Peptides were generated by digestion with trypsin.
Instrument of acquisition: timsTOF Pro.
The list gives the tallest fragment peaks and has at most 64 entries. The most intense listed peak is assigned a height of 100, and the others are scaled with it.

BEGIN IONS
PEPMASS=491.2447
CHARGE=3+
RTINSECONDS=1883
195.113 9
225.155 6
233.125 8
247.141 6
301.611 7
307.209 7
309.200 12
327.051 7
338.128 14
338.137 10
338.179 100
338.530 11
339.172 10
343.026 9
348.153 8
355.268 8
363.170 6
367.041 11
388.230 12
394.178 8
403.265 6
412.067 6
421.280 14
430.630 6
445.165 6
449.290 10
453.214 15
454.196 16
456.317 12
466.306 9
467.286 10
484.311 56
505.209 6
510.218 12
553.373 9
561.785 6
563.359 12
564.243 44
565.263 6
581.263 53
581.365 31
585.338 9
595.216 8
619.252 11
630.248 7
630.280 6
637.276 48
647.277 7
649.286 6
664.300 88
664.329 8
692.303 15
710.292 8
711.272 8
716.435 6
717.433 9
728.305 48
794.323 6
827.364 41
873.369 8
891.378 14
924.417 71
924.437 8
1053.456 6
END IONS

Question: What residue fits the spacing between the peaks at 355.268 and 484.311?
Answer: The interval measures 129.043 and matches glutamate (E), residue mass 129.043.

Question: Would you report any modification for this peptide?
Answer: Yes, this peptide has oxidation on M7.

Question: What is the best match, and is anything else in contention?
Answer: KLLEPYM(ox)QDYR
Probability correct: 0.99

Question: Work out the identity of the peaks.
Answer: 338.179 is y2 | 453.214 is y3 | 581.263 is y4 | 728.305 is y5 | 891.378 is y6 | 355.268 is b3 | 484.311 is b4 | 581.365 is b5 | 564.243 is y4-NH3 | 664.300 is y5-CH4SO | 710.292 is y5-H2O | 711.272 is y5-NH3 | 827.364 is y6-CH4SO | 873.369 is y6-H2O | 924.417 is y7-CH4SO | 1053.456 is y8-CH4SO | 466.306 is b4-H2O | 467.286 is b4-NH3 | 563.359 is b5-H2O | 456.317 is a4 | 553.373 is a5

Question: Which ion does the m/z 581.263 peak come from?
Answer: m/z 581.263 is y4: the last 4 residues (QDYR), charge 1+.

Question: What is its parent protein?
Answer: Apolipoprotein A-Ib (LOC109093190, A0A8C1JCT3, Cyprinus carpio), residues 211 to 221 (shared; other genes: 9).

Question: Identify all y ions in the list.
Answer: y2, y3, y4, y5 and y6.